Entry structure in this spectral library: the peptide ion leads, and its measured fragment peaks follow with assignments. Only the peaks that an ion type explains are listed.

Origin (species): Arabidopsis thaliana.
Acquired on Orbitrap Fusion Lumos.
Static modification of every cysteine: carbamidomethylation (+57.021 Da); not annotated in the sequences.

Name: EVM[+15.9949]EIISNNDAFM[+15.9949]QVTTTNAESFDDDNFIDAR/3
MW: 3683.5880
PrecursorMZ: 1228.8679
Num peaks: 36
120.081 10 F immonium
175.119 18 y1
201.123 12 a2
216.097 10 int(TN)
246.156 100 y2
277.086 31 int(M[+15.9949]E)
358.142 47 b3-18
361.183 65 y3
375.172 10 int(M[+15.9949]QV)
376.153 25 b3
390.169 26 int(M[+15.9949]EI)
474.268 22 y4
487.185 71 b4-18
503.253 15 int(M[+15.9949]EII)
505.196 50 b4
590.286 25 a5
600.270 50 b5-18
618.281 79 b5
621.336 17 y5
713.354 17 b6-18
731.365 50 b6
735.380 37 y6
850.407 23 y7
965.437 32 y8
1080.457 59 y9
1232.549 12 b11
1314.559 87 y11
1443.604 44 y12
1444.600 46 y12 isotope
1509.635 10 b13-17
1514.640 28 y13
1515.639 30 y13 isotope
1628.683 21 y14
1629.687 34 y14 isotope
1931.821 16 y17
1932.837 27 y17 isotope
Estimated probability: 99%

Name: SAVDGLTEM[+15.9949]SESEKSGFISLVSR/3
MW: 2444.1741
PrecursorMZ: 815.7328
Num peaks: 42
120.081 15 F immonium
131.082 56 a2
143.118 16 int(AV-28)
159.077 77 b2
171.113 13 int(AV)
173.129 24 int(IS-28)
175.119 13 y1
187.144 19 int(LT-28)
201.124 13 int(IS)
215.103 11 int(VD)
215.139 15 int(LT)
240.134 9 b3-18
258.145 32 b3
262.152 12 y2
272.125 17 int(VDG)
286.140 12 int(AVD)
373.172 14 b4
430.196 9 b5
515.285 9 a6
543.281 10 b6
561.336 25 y5
674.421 15 y6
763.399 19 y14^2
836.916 23 y15^2
869.438 13 y16-64^2
878.512 17 y8
901.439 30 y16^2
919.963 34 y17-64^2
951.961 100 y17^2
965.544 36 y9
1005.013 21 y19-64^2
1005.519 31 y19-64^2 isotope
1008.505 20 y18^2
1028.005 9 y19-18^2
1037.013 63 y19^2
1062.530 39 y20-64^2
1093.638 14 y10
1094.530 100 y20^2
1112.068 10 y21-64^2
1135.556 8 y21-17^2
1144.062 22 y21^2
1309.717 15 y12
Estimated probability: 99%

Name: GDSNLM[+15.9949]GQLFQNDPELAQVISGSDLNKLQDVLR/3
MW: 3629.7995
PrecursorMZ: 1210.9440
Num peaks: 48
175.119 10 y1
387.272 22 y3
459.219 8 a5
470.188 8 b5-17
487.215 21 b5
570.250 11 b6-64
617.226 13 b6-17
630.356 9 y5
634.251 25 b6
722.890 29 y13^2
743.440 15 y6
779.433 21 y14^2
801.318 7 b8-18
802.307 13 b8-17
819.333 14 b8
828.967 22 y15^2
868.414 8 b9-64
871.537 8 y7
892.999 15 y16^2
914.407 9 b9-18
915.396 9 b9-17
928.514 17 y17^2
932.412 17 b9
985.057 14 y18^2
1062.463 7 b10-17
1079.484 12 b10
1089.600 9 y20-17^2
1098.108 100 y20^2
1155.618 18 y21^2
1205.259 9 precursor-17^3
1207.545 7 b11
1212.643 42 y22^2
1268.154 25 y23-17^2
1276.669 36 y23^2
1300.728 8 y11
1341.690 14 y24-17^2
1350.205 69 y24^2
1357.741 16 y12
1406.748 49 y25^2
1436.607 8 b13
1444.782 36 y13
1499.289 36 y27^2
1540.808 13 y28-64^2
1557.861 24 y14
1572.795 18 y28^2
1656.946 12 y15
1657.929 9 y15 isotope
1784.986 7 y16
Estimated probability: 99%